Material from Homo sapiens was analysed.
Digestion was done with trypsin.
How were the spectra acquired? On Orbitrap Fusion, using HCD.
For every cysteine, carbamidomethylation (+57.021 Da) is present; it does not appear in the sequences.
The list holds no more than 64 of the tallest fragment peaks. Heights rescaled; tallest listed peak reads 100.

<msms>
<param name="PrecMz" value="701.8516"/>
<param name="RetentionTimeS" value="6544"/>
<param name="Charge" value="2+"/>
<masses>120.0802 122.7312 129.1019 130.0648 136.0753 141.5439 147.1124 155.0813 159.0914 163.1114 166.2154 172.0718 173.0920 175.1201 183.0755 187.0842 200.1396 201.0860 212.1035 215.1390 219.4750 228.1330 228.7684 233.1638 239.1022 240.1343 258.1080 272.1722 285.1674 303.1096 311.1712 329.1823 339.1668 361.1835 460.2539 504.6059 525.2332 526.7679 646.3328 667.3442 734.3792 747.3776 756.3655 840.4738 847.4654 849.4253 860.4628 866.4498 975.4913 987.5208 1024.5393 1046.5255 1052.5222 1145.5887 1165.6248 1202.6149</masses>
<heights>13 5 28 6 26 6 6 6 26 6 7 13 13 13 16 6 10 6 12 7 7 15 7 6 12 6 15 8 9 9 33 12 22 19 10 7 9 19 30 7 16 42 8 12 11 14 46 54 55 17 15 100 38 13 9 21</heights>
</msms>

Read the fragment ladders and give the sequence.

A precursor at m/z 701.8516 with charge 2+ means a neutral mass of 1401.689 Da.

From the C-terminus, the y series, with water plus one proton (19.018) as its origin:
y1 175.1201: +156.1023 = R
y ion 361.1835: +186.0634 = possibly W, or A + D, or E + G
y ion 460.2539: +99.0704 = V
y ion 646.3328: +186.0789 = W
y ion 747.3776: +101.0448 = T
y ion 860.4628: +113.0852 = L/I
y ion 975.4913: +115.0285 = D
y ion 1046.5255: +71.0342 = A
y ion 1145.5887: +99.0632 = V
y ion 1202.6149: +57.0262 = G
Final y -> MH+: 200.08 = possibly A + E

b fragments, read from the N-terminus, starting with one proton (1.007):
b2 201.0860: +200.0787 = possibly A + E
b3 258.1080: +57.0220 = G

The steps fix {200.0787}GVADLTWV{186.0634}R, where a mass stands for residues that they leave open. Any L could be I.

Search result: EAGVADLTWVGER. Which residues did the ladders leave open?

The gap of 200.0787 is EA, calculated 200.080.
The gap of 186.0634 is GE, calculated 186.064.
The peptide's calculated mass is 1401.689 Da.

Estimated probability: 99%
What each peak is:
| m/z | ion |
|---|---|
| 159.09 | immonium W |
| 173.09 | a2 |
| 175.12 | y1 |
| 183.08 | b2-H2O |
| 201.09 | b2 |
| 215.14 | int(LT) |
| 228.13 | int(AGV) |
| 258.11 | b3 |
| 339.17 | b4-H2O |
| 361.18 | y3 |
| 460.25 | y4 |
| 525.23 | b6-H2O |
| 646.33 | y5 |
| 747.38 | y6 |
| 860.46 | y7 |
| 975.49 | y8 |
| 1046.53 | y9 |
| 1145.59 | y10 |
| 1202.61 | y11 |